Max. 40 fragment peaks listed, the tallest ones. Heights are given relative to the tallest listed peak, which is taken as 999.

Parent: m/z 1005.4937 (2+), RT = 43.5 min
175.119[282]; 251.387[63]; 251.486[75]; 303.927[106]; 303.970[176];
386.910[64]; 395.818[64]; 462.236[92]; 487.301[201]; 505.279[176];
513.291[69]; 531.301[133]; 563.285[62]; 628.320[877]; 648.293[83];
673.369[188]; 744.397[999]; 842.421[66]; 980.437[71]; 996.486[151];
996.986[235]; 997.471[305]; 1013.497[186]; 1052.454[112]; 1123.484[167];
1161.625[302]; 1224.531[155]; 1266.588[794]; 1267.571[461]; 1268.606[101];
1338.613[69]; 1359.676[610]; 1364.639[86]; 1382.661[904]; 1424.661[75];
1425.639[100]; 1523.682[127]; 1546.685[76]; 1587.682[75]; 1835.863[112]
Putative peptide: GWLRDPNASPGDAGEQAIR, fairly high
PTMs: none
Elemental formula: C85H132N28O29
Monoisotopic mass: 2008.9715 Da
Bond coverage: 7 of 18
From protein: Vinculin (Vcl, Q64727)
Protein positions: 282-300
Precursor neutral mass: 2008.973 Da
Residues the ladder does not order: G1-R4, P6-S9, P10-D12, G14-E15, Q16-I18
Peak identities: y1 (175.119), y4 (487.301), b4 (513.291), b5 (628.320), y6 (673.369), y7 (744.397), p-H2O++ (996.486), p-NH3++ (996.986), b9 (997.471), y10 (1013.497), b12 (1266.588), y14-H2O (1364.639), y14 (1382.661), b15 (1523.682), b18 (1835.863)

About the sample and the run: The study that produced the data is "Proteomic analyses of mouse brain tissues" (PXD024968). The biological source of the sample is Mus musculus. Protein digestion was performed with trypsin. The instrument was Q Exactive HF, and the fragmentation method was HCD.